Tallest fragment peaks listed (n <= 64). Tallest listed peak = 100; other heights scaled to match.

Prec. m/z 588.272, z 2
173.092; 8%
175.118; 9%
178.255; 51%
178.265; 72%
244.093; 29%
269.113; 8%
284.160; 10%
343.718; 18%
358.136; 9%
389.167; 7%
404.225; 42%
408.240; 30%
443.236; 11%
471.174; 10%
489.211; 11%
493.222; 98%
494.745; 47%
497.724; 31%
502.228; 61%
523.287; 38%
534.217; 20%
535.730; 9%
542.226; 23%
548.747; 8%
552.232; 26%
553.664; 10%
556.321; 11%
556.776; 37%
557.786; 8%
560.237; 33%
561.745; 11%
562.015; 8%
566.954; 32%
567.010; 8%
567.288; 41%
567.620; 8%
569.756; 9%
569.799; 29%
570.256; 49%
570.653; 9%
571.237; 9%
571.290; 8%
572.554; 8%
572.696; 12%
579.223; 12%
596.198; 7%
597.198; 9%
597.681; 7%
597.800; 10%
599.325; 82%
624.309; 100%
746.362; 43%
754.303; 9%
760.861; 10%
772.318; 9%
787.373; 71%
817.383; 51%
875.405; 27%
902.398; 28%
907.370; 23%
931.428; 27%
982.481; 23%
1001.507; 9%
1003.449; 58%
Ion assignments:
ion	m/z
b2	173.09
y1	175.12
b4	389.17
y3	404.23
y8-H2O++	493.22
y8++	502.23
b5-H2O	534.22
b5	552.23
y4	567.29
y5	624.31
b7-H2O	754.30
b7	772.32
y6	787.37
y7	902.40
y8	1003.45
Leading candidate: TATDYGYTQR (confidence 99%)
Calculated monoisotopic mass: 1174.5255 Da
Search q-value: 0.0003
Protein: Zinc finger RNA-binding protein (ZFR, Q96KR1)
Protein's organism: Homo sapiens
Observed mass: 1174.529 Da
Stretches of unproven order: T1-A2, T8-Q9

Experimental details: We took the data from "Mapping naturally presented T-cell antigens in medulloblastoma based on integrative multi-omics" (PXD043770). The sample under study is from Homo sapiens. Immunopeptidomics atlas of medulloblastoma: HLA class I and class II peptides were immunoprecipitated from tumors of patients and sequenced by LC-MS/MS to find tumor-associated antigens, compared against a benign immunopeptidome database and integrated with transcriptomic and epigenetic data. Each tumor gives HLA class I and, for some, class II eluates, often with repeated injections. Experimental condition: material: brain tumor tissue; clinical group: medulloblastoma; extract: HLA class I immunoprecipitation (W6/32). No enzymatic digestion preceded the measurement of these peptides. Peptides were fragmented with CID and the spectra were recorded on Orbitrap Fusion Lumos.